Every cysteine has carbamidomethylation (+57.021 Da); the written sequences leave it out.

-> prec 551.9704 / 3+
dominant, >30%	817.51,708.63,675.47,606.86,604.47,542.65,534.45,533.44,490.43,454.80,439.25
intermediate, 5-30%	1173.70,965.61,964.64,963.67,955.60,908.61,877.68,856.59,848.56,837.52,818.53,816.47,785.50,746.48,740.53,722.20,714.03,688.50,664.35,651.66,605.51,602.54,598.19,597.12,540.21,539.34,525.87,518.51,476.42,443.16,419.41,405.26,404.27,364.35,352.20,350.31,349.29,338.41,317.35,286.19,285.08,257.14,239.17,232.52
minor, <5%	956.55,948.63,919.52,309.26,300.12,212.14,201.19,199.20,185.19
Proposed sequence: THLVSPAMAAAAAIHGK(+8.01) (confidence 0.99)
Modifications: a heavy SILAC label on K17; Elemental formula: C66[13C]6H120N20[15N]2O20S; Calculated mass: 1652.8912 Da; Error: -1.1 ppm; Intensity explained: 49%; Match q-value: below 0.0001; Protein: 3-isopropylmalate dehydratase large subunit (leuC, A6QIQ5); Residues: 431-447; Taxon: Staphylococcus aureus; Precursor neutral mass: 1652.889 Da; Order not fixed by the main ion series: S5-A7, G16-K17
Ion assignments:
212.14  y(2)
239.17  b(2)
338.41  y(7)(2+)
349.29  y(3)
352.20  b(3)
419.41  b(8)(2+)
454.80  b(9)(2+)
490.43  b(10)(2+)
518.51  y(16)(3+)
525.87  b(11)(2+)
533.44  y(5)
597.12  b(13)(2+)
602.54  y(13)(2+)
604.47  y(6)
605.51  y(6)+i
675.47  y(7)
688.50  b(7)-H2O
708.63  y(15)(2+)
722.20  b(15)(2+)
746.48  y(8)
817.51  y(9)
818.53  y(9)+i
837.52  b(8)
908.61  b(9)
948.63  y(10)

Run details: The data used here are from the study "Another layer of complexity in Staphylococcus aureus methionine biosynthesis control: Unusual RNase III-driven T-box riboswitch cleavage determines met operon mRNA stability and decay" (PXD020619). Sample organism: Staphylococcus aureus subsp. aureus str. Newman. Conditions of this sample: strain: Newman; material: cells; medium: chemically defined medium without methionine; treatment: methionine addition after methionine deprivation; dose: 10 mM methionine. The protease here was trypsin. Expect fragment mass errors of up to 0.5 m/z.